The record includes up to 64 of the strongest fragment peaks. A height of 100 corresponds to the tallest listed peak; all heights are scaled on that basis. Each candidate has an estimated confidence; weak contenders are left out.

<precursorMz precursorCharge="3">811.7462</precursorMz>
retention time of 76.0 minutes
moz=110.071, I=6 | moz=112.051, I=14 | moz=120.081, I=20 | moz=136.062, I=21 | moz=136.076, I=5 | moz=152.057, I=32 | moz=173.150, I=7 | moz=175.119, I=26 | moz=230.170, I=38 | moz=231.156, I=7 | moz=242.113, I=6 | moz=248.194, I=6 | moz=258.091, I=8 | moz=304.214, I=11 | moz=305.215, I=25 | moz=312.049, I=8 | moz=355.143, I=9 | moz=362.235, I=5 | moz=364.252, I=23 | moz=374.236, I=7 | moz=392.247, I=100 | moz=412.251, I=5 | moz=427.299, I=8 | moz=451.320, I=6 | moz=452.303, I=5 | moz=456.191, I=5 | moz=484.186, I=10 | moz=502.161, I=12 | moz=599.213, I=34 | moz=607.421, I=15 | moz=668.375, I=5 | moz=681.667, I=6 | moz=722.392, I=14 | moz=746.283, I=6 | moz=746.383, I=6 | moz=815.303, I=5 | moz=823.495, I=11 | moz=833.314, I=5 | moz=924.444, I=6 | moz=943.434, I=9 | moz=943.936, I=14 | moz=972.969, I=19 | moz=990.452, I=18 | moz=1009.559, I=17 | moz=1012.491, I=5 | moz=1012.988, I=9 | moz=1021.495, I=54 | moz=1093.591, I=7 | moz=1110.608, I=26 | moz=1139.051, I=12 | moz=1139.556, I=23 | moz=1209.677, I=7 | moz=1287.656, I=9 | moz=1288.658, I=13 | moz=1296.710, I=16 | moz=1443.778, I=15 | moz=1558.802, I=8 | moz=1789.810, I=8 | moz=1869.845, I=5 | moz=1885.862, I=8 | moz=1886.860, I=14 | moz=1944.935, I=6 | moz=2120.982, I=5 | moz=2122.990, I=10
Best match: [+304.2071]-SPPC[+57.0215]EDFSVTGESEK[+304.2071]R (0.99)
PTMs: a TMTpro tag on the N-terminus, carbamidomethylation on C4 and a TMTpro tag on K15
Share of listed intensity explained: 62%
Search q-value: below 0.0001
Protein's organism: Homo sapiens
Neutral mass: 2432.217 Da
Assigned peaks:
b1: 392.247
y15^2: 1021.495
int(PPC[+57.0215]ED): 599.213
y1: 175.119
y7: 1110.608
tag ion: 305.215
a1: 364.252
imm F: 120.081
y14^2: 972.969
b6: 990.452
y6: 1009.559
y9: 1296.710
y2: 607.421
y10: 1443.778
y10^2: 722.392
int(PC[+57.0215]ED): 502.161
y2^2: 304.214
y4: 823.495
int(PPC[+57.0215]E): 484.186
y15-17^2: 1012.988
int(PPC[+57.0215]): 355.143
int(PC[+57.0215]): 258.091
y11: 1558.802
y8: 1209.677
y7-17: 1093.591
y13^2: 924.444
y14: 1944.935
b4: 746.383
int(PPC[+57.0215]EDF): 746.283
y15-18^2: 1012.491
y4^2: 412.251

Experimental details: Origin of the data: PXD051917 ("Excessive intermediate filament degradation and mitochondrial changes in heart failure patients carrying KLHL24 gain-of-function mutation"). The sample was sourced from Homo sapiens. Digestion enzyme: trypsin. Acquisition details: instrument Orbitrap Exploris 480, fragmentation HCD.